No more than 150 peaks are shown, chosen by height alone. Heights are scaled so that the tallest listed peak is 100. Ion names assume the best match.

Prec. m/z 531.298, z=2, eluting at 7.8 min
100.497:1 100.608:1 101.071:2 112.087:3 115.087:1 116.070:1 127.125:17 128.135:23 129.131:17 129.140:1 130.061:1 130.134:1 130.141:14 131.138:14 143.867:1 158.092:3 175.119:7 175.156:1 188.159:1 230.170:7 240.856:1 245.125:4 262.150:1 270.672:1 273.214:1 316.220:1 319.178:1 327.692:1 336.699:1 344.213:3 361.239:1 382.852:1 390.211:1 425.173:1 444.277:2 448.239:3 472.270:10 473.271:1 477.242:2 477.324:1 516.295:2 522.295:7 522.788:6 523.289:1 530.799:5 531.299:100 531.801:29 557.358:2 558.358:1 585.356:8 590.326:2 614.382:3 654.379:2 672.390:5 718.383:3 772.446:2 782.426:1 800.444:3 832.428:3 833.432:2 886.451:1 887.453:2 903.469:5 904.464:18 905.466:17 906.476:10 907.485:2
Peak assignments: y1 +R at 175.119; y2 +S at 262.150; y3 +Q at 390.211; y4 +S at 477.242; y5 +L at 590.326; y6 +Q at 718.383; b1 +[TMT6plex]-N at 344.213; b2 +Q at 472.270; b3 +L at 585.356; b4 +S at 672.390; b5 +Q at 800.444; y1-NH3 at 158.092; y2-NH3 at 245.125; b4-H2O at 654.379; b5-H2O at 782.426; a1 at 316.220; a2 at 444.277; a3 at 557.358; a5 at 772.446; precursor-H2O++ at 522.295; precursor-NH3++ at 522.788; precursor++ at 531.299; Q immonium at 101.071; R-NH3 immonium at 112.087; whole tag at 230.170; reporter at 127.125; reporter at 128.135; reporter at 129.131; reporter at 129.140; reporter at 130.134; reporter at 130.141; reporter at 131.138; b2 iso1 at 473.271; precursor-NH3++ iso1 at 523.289; precursor++ iso1 at 531.801; a3 iso1 at 558.358
Proposed peptide: [TMT6plex]-NQLSQSR
Conf.: 99%
Elemental formula: C40[13C]4H77N14[15N]O15; Share of listed intensity explained: 77%; Cleavages seen: 6 of 6; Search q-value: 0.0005; Neutral mass: 1060.581 Da; Order not fixed by the main ion series: none

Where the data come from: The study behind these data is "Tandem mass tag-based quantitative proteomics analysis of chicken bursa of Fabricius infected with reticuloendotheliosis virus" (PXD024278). The analysed material came from Gallus gallus. Recorded for this sample: strain: specific-pathogen-free chicken; material: bursa of Fabricius; fraction: 8. Digestion of the proteins employed trypsin. The fragmentation method was HCD, and the measurements were made on Q Exactive Plus.